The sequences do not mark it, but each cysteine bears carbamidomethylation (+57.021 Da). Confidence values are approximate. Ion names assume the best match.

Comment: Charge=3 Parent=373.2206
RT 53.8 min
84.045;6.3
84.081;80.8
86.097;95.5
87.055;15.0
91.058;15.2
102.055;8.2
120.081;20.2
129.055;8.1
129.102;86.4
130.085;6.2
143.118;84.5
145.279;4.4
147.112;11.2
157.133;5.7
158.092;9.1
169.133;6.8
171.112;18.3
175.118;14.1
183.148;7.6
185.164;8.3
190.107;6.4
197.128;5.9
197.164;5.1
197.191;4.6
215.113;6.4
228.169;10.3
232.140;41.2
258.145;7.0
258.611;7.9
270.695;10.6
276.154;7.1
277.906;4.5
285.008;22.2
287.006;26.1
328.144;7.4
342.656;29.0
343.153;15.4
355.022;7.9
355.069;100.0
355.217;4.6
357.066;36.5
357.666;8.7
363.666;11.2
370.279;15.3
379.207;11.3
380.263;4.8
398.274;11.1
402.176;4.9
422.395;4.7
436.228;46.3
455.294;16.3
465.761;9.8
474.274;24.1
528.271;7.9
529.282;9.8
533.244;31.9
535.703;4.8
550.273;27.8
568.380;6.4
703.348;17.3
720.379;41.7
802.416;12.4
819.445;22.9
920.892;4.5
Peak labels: 86.097 = L/I immonium, 143.118 = a2, 84.081 = K-NH3 immonium, 436.228 = y4, 720.379 = y7, 232.140 = y2, 533.244 = y5-NH3, 550.273 = y5, 474.274 = y9++, 819.445 = y8, 120.081 = F immonium, 171.112 = b2, 703.348 = y7-NH3, 455.294 = b5, 370.279 = a4, 87.055 = N immonium, 175.118 = y1, 802.416 = y8-NH3, 379.207 = y3, 398.274 = b4, 228.169 = int. VK, 465.761 = y9-NH3++, 158.092 = y1-NH3, 215.113 = y2-NH3, 190.107 = y3++, 568.380 = b6, 380.263 = b4-H2O
ID: AVKVGINGFGR, probability 99%
Mods: none | Mass error: -0.4 ppm | Organism: Bacillus atrophaeus | Order not shown by the fragments: A1-V2

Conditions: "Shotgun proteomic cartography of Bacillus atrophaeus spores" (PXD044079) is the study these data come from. Sample source (organism): Bacillus atrophaeus ATCC 9372. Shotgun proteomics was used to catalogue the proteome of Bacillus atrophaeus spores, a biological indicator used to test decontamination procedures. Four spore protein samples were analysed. Conditions of this sample: strain: ATCC 9372; material: spores; extract: SDS-PAGE single band, trypsin digest. The sample was digested using trypsin. Mass spectrometer used: Q Exactive HF.